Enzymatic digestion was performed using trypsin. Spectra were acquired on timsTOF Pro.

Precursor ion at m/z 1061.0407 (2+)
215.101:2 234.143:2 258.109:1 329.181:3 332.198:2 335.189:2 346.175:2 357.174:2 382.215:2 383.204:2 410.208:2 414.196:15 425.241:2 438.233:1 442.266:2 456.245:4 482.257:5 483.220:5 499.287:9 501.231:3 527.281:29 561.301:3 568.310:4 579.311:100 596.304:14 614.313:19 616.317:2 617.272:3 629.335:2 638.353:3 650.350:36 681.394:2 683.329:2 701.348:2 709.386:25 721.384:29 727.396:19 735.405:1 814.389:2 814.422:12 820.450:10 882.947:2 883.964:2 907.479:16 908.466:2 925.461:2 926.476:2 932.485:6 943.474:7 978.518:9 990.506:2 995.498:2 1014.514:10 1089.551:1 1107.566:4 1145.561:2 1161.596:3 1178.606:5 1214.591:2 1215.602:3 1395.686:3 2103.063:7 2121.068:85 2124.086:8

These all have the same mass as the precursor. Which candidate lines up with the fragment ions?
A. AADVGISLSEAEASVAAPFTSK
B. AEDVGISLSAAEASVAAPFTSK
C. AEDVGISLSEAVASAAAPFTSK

Selected: A, AADVGISLSEAEASVAAPFTSK. Matched ions (b and y): 23 for A, 14 for B and 6 for C.

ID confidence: 0.99
Peak labels: 215.101 [internal-DV], 234.143 [y2], 258.109 [b3], 329.181 [a4], 335.189 [y3], 346.175 [internal-PFT], 357.174 [b4], 414.196 [b5], 482.257 [y4], 499.287 [a6], 527.281 [b6], 561.301 [y5-H2O], 579.311 [y5], 596.304 [b7-H2O], 614.313 [b7], 650.350 [y6], 709.386 [b8-H2O], 721.384 [y7], 727.396 [b8], 814.422 [b9], 820.450 [y8], 882.947 [y18 2+], 907.479 [y9], 925.461 [b10-H2O], 932.485 [y19 2+], 943.474 [b10], 978.518 [y10], 1014.514 [b11], 1089.551 [y11-H2O], 1107.566 [y11], 1161.596 [y12-NH3], 1178.606 [y12], 1214.591 [b13], 1215.602 [b13 13C], 2121.068 [precursor]